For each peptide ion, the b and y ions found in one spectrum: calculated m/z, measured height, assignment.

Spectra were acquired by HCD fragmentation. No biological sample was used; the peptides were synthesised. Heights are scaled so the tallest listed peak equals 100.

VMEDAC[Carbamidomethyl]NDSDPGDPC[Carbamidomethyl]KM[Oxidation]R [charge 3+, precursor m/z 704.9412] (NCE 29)
(941.854,100.0) "y16^2"
(488.721,87.1) "y8^2"
(976.434,86.5) "y8"
(707.333,76.9) "y5"
(877.332,59.8) "y15^2"
(819.819,43.7) "y14^2"
(784.300,40.8) "y13^2"
(231.116,40.6) "b2"
(1007.374,28.3) "y17^2"
(354.170,18.6) "y5^2"
(589.750,16.1) "y10^2"
(1178.493,9.4) "y10"
(475.186,8.4) "b4"
(647.264,7.8) "y11^2"
(440.194,5.7) "y7^2"
(546.223,5.7) "b5"
(546.234,5.7) "y9^2"
(175.119,5.7) "y1"
(322.154,4.7) "y2"

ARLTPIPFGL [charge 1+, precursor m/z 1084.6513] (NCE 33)
(433.245,100.0) "y4"
(643.381,20.2) "y6"
(652.414,18.2) "b6"
(228.146,14.2) "b2"
(442.277,12.4) "b4"
(953.557,10.5) "b9"
(341.230,7.0) "b3"
(336.192,6.3) "y3"
(744.429,4.7) "y7"
(896.535,4.4) "b8"
(546.329,3.3) "y5"

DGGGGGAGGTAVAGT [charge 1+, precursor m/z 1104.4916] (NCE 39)
(472.179,100.0) "b7"
(401.142,79.7) "b6"
(287.099,60.0) "b4"
(230.077,38.2) "b3"
(529.200,37.6) "b8"
(344.120,34.6) "b5"
(586.222,24.7) "b9"
(687.269,18.7) "b10"
(177.087,11.7) "y2"
(173.056,11.4) "b2"
(758.306,11.2) "b11"
(248.124,7.6) "y3"
(120.066,6.3) "y1"
(347.193,5.0) "y4"